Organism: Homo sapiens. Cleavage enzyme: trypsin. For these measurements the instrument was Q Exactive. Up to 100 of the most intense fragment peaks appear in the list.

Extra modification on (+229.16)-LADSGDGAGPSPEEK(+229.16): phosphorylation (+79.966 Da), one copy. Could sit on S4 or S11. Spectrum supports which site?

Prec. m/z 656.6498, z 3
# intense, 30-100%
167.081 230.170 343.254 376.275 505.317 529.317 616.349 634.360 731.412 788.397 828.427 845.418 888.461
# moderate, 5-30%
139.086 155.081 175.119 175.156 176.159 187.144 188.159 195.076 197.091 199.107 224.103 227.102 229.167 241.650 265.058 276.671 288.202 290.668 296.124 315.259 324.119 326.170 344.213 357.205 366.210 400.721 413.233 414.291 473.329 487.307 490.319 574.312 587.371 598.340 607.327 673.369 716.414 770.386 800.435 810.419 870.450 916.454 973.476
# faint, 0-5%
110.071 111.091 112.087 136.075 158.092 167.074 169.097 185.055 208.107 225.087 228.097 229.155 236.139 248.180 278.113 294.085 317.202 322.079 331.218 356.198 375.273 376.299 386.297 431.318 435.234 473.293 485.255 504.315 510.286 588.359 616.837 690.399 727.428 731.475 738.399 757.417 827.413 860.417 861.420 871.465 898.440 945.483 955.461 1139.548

The modification sits at S11, so the peptide is (+229.16)-LADSGDGAGPS(+79.97)PEEK(+229.16). b6 at 788.397, b7 at 845.418 and b8 at 916.454 can be explained by S11 but not by S4.

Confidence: confident
Interpreted peaks: int GP (155.081), int PE-CO (199.107), int PE (227.102), tag ion (230.170), int PS(+79.97) (265.058), a1 (315.259), int GPS(+79.97) (322.079), b1 (343.254), y4-H2O^2+ (357.205), y4^2+ (366.210), y1 (376.275), a2 (386.297), y5-H3PO4^2+ (400.721), b2 (414.291), y2-H2O (487.307), y2 (505.317), b3 (529.317), a4 (588.359), b4-H2O (598.340), b4 (616.349), y3 (634.360), b5 (673.369), y4 (731.412), b6-H2O (770.386), b6 (788.397), y5-H3PO4 (800.435), b7-H2O (827.413), b7 (845.418), a8 (888.461), b8-H2O (898.440), b8 (916.454), a9 (945.483), b9-H2O (955.461), b9 (973.476), b11-H3PO4 (1139.548)